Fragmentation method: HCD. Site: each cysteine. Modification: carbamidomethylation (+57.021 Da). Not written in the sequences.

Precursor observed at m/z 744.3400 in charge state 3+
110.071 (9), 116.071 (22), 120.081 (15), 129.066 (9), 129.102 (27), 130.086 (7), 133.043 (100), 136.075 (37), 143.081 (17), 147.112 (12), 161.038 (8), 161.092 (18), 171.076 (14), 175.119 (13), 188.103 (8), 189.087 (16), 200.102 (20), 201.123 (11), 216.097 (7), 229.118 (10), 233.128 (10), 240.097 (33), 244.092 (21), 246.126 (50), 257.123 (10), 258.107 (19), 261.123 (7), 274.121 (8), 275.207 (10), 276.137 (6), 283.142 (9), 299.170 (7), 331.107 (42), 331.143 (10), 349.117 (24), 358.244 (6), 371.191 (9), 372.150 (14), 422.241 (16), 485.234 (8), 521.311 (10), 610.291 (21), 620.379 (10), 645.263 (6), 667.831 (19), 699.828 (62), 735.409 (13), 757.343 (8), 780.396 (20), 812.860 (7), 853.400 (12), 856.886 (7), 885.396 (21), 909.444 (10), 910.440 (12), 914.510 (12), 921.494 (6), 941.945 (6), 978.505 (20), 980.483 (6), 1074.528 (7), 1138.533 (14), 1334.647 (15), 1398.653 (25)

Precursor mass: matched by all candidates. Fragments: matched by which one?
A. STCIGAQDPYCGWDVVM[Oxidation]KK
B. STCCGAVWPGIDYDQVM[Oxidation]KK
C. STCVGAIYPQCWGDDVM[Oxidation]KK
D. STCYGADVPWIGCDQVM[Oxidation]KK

Select A (STCIGAQDPYCGWDVVM[Oxidation]KK). A count of matched b and y ions gives 16 for A, 7 for B, 7 for C and 7 for D.

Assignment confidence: very likely
Peak annotations: y1 147.11, y2 275.21, y3 422.24, y4 521.31, y5 620.38, y6 735.41, y8 978.51, y9 1138.53, y11 1398.65, y11²⁺ 699.83, y12²⁺ 757.34, y14²⁺ 856.89, y15²⁺ 885.40, y16²⁺ 941.95, b2 189.09, b3 349.12, y1-H2O 129.10, y1-NH3 130.09, y3-CH4SO 358.24, y8-CH4SO 914.51, y11-CH4SO 1334.65, y11-CH4SO²⁺ 667.83, y13-NH3²⁺ 812.86, y15-CH4SO²⁺ 853.40, b2-H2O 171.08, b3-H2O 331.11, a2 161.09, int. GAQ 257.12, int. CIG 331.14, int. GAQD 372.15, immonium C(cam) 133.04, immonium Y 136.08